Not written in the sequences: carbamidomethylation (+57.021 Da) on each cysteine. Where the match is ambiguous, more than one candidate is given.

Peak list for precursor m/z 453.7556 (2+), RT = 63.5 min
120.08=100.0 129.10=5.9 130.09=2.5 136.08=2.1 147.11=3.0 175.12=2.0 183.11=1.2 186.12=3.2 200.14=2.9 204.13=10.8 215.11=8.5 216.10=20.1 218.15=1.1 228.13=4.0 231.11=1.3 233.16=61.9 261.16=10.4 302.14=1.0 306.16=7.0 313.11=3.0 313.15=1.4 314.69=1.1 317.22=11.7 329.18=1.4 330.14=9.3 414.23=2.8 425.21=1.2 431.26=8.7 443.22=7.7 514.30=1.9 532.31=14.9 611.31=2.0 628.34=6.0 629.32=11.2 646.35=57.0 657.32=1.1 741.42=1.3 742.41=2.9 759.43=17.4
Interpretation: FLNTNLGK
Probability correct: 99%
Modified residues: none; Molecular formula: C41H67N11O12; Monoisotopic mass: 905.4971 Da; Error: -0.5 ppm; Explained intensity: 92%; Protein match: CTP synthase (pyrG, B9L7R9); Location: 78-85; Observed mass: 905.497 Da; Order not shown by the fragments: none
Annotation:
y1 +K	147.11
y2 +G	204.13
y3 +L	317.22
y4 +N	431.26
y5 +T	532.31
y6 +N	646.35
y7 +L	759.43
b2 +FL	261.16
y1-H2O	129.10
y1-NH3	130.09
y2-H2O	186.12
y4-NH3	414.23
y5-H2O	514.30
y6-H2O	628.34
y6-NH3	629.32
y7-H2O	741.42
y7-NH3	742.41
a2	233.16
int LN-CO	200.14
int NT	216.10
int LN	228.13
int LNT	329.18
int NTN	330.14
int LNTN	443.22
Imm-F	120.08

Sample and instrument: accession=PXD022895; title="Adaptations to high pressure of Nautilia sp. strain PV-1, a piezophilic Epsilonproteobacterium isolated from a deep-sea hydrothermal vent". Organism of origin: Nautilia sp. PV-1. The sample: strain: PV-1; material: cells; genome: NZ_CP026530. The protease used was trypsin. Instrument used: Q Exactive HF.